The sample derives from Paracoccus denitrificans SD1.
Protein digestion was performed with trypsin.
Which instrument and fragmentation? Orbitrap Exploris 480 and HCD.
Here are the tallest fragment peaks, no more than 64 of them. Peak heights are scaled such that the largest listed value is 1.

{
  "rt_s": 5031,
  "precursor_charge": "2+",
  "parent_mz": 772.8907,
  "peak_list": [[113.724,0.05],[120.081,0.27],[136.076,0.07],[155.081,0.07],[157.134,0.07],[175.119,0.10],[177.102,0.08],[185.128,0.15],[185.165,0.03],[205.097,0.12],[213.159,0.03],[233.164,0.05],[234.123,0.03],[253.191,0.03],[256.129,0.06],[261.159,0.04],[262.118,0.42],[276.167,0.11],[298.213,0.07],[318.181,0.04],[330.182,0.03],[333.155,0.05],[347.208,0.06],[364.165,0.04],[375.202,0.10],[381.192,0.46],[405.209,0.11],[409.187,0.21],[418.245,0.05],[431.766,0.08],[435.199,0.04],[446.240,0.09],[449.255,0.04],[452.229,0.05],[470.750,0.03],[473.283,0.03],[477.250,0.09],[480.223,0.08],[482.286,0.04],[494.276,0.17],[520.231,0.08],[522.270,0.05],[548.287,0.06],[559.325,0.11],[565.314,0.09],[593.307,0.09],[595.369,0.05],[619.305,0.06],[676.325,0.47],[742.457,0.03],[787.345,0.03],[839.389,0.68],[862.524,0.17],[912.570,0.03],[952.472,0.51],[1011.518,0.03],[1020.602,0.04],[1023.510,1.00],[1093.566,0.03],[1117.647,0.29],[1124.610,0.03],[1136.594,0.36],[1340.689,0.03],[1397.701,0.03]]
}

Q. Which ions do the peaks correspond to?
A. imm(F) = 120.08, imm(Y) = 136.08, internal-IA-CO = 157.13, y1 = 175.12, a2 = 177.10, internal-IA = 185.13, b2 = 205.10, internal-FI-CO = 233.16, a3 = 234.12, internal-FI = 261.16, b3 = 262.12, y2 = 276.17, internal-IAL = 298.21, internal-GFI = 318.18, internal-GGFI = 375.20, a4 = 381.19, y3 = 405.21, b4 = 409.19, a5 = 494.28, y4 = 520.23, b5 = 522.27, a6 = 565.31, b6 = 593.31, y5 = 619.31, y6 = 676.33, y7 = 839.39, y8 = 952.47, y9 = 1023.51, y10 = 1136.59, y12 = 1340.69, y13 = 1397.70

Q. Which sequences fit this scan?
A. FGGFIALYGVDETR (0.99)

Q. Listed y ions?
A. y1, y2, y3, y4, y5, y6, y7, y8, y9, y10, y12 and y13.

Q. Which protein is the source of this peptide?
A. Lysine--tRNA ligase (lysS, A1B1N2), residues 500 to 513.